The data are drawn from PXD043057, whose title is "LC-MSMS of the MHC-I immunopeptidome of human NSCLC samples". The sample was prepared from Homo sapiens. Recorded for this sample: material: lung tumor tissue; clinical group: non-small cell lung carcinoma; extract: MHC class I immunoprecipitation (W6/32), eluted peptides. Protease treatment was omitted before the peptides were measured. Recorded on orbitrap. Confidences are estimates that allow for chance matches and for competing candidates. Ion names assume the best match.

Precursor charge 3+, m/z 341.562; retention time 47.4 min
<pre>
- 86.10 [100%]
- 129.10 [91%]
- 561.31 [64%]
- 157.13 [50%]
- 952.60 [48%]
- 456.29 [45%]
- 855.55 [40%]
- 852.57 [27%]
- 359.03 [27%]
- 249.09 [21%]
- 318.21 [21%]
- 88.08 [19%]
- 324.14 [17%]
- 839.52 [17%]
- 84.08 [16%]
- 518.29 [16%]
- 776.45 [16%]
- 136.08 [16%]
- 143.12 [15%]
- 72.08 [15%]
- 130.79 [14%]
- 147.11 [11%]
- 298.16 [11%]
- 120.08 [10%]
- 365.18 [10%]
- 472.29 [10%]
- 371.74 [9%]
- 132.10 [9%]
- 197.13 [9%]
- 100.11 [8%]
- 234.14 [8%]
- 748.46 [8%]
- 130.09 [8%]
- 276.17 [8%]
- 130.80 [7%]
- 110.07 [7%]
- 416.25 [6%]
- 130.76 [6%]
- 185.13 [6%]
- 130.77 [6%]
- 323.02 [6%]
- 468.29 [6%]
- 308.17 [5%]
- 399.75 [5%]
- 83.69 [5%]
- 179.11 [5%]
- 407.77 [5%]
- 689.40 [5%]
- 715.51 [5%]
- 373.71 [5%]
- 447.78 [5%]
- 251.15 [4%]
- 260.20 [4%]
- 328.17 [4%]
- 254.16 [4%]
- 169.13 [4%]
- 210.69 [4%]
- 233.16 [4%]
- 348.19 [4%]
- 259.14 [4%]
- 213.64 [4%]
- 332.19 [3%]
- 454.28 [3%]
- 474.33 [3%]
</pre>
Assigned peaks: 147.11 -> y1 +K, 260.20 -> y2 +L, 474.33 -> y4 +TL, 715.51 -> y6 +LK, 852.57 -> y7 +H, 308.17 -> b3 +AVH, 129.10 -> y1-18, 130.09 -> y1-17, 143.12 -> a2, 72.08 -> imm V, 84.08 -> imm K-17, 86.10 -> imm L/I, 110.07 -> imm H
Top candidate: AVHLKTLLK
Probability: 99%
Elemental formula: C48H87N13O11; Theoretical neutral mass: 1021.6648 Da; Share of listed intensity explained: 32%; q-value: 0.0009; From protein: Proline-rich nuclear receptor coactivator 1 (PNRC1, Q12796); Position in protein: 316-324; Observed mass: 1021.664 Da; Stretches of unproven order: A1-V2, L4-K5, T6-L7